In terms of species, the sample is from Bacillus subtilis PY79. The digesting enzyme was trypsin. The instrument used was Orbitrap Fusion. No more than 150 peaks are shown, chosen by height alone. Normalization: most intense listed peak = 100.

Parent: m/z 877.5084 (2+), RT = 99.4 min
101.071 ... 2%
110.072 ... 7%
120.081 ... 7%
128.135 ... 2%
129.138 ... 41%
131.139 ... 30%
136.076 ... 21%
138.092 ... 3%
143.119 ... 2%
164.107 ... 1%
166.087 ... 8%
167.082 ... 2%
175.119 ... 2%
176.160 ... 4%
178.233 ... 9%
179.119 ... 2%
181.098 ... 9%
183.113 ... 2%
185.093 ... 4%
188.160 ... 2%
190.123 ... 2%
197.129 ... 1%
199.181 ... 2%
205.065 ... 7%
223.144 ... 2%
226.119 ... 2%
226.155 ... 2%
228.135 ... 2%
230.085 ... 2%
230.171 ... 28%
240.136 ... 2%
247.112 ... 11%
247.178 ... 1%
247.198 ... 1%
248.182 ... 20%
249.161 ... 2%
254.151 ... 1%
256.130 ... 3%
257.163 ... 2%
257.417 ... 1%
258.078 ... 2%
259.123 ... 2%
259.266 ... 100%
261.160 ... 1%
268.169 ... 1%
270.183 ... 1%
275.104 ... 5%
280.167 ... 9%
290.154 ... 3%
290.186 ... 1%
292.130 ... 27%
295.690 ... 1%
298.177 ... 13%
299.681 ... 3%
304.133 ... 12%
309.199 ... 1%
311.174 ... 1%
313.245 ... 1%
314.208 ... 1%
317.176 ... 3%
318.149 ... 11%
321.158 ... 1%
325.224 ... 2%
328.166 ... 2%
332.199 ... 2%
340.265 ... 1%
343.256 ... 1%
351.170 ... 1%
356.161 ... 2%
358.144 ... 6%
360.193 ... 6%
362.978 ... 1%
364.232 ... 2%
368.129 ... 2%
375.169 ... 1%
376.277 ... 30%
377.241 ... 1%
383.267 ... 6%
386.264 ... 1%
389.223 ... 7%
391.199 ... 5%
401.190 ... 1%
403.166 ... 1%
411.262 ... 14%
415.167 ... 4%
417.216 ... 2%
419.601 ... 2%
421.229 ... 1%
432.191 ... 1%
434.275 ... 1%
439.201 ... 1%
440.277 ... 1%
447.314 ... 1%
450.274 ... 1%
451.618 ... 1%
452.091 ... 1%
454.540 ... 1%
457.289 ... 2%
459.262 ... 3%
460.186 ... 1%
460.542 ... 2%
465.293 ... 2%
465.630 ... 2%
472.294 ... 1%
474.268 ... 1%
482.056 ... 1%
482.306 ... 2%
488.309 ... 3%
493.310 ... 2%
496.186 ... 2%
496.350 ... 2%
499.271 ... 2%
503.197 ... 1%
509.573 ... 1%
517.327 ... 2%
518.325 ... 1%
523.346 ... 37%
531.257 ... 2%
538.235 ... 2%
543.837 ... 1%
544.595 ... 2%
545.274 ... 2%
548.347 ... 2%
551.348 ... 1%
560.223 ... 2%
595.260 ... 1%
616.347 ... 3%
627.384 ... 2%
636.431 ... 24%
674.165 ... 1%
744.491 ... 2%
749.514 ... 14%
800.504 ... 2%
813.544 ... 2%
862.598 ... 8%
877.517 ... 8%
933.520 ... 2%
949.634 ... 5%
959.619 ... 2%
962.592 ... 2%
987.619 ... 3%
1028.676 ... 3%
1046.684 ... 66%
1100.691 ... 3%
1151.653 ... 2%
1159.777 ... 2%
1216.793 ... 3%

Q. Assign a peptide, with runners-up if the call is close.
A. YQVM[+15.9949]GIPSLLIFK[+229.1629] (0.99)

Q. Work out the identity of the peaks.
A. y1 (376.28) | y2 (523.35) | y3 (636.43) | y4 (749.51) | y5 (862.60) | y6 (949.63) | y7 (1046.68) | y8 (1159.78) | y9 (1216.79) | b2 (292.13) | b3 (391.20) | b4 (538.24) | b5 (595.26) | y7-H2O (1028.68) | b2-NH3 (275.10) | b5-CH4SO (531.26) | precursor^2 (877.52) | int IPS-H2O (280.17) | int IPS (298.18) | int VM[+15.9949]G (304.13) | int SLL (314.21) | int M[+15.9949]GI (318.15) | int QVM[+15.9949] (375.17) | int IPSL (411.26) | int VM[+15.9949]GI (417.22) | int QVM[+15.9949]G (432.19) | immonium Q (101.07) | immonium F (120.08) | immonium Y (136.08) | tag ion (230.17) | tag reporter (128.14) | tag reporter (129.14) | tag reporter (131.14)

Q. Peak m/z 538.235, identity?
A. m/z 538.235 is identified as b4, representing the first 4 residues (YQVM), charge 1+.